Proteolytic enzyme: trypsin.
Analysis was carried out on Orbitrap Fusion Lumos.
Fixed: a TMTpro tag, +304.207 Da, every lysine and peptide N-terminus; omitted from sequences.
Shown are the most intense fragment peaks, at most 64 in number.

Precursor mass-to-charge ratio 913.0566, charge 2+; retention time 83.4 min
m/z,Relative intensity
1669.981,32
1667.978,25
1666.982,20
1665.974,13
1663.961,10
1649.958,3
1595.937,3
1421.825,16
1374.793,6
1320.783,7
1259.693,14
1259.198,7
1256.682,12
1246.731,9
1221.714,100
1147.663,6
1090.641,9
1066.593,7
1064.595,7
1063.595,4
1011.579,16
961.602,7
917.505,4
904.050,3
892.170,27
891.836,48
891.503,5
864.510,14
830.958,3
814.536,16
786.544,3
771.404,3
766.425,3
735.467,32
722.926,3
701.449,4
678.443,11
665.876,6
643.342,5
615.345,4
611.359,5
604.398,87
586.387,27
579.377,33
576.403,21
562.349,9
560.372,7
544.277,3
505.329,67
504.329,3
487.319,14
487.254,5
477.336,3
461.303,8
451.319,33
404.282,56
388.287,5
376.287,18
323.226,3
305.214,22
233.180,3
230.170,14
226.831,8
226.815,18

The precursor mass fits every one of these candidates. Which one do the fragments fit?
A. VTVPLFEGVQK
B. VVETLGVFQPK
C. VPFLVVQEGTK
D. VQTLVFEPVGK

Candidate A. Matched b and y ions per candidate: 20 for A, 4 for B, 4 for C and 4 for D.

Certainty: firm, 99%
Fragment matches: 305.214: cleaved tag | 376.287: a1 | 404.282: b1 | 451.319: y1 | 477.336: a2 | 487.254: int PLFE | 487.319: b2-H2O | 505.329: b2 | 544.277: int PLFEG | 562.349: y2-NH3 | 576.403: a3 | 579.377: y2 | 586.387: b3-H2O | 604.398: b3 | 611.359: y8 2+ | 643.342: int PLFEGV | 678.443: y3 | 701.449: b4 | 735.467: y4 | 786.544: a5 | 814.536: b5 | 864.510: y5 | 904.050: p-H2O 2+ | 961.602: b6 | 1011.579: y6 | 1090.641: b7 | 1147.663: b8 | 1221.714: y8 | 1246.731: b9 | 1320.783: y9 | 1374.793: b10 | 1421.825: y10